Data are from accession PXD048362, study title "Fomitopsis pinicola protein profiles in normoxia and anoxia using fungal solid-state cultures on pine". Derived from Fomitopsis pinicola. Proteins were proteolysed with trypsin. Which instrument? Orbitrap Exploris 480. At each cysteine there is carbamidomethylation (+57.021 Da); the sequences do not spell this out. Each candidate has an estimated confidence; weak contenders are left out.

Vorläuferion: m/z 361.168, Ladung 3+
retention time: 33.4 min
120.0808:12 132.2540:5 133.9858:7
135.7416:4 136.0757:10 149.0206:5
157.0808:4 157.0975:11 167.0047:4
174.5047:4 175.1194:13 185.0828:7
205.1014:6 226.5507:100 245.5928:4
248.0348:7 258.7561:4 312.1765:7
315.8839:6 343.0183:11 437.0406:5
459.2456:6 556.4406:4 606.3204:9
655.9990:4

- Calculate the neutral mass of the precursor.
  The value is 1080.482 Da, the product of (m/z − 1.00728) and 3.

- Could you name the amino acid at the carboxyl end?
  Arginine [R].

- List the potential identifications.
  TMNEFFHR
Chance of being right: 98%

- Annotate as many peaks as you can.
  immonium F at 120.08, y_1 at 175.12, a_2 at 205.10, y_2 at 312.18, y_3 at 459.25, y_4 at 606.32

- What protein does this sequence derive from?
  phosphatidylserine decarboxylase (FOMPIDRAFT_140862, S8F1Y4, Fomitopsis schrenkii), residues 117 to 124.

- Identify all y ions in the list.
  y1, y2, y3 and y4.

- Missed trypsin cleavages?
  Zero.

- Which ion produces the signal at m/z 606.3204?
  m/z 606.3204, ion y_4, the last 4 residues (FFHR), charge 1+.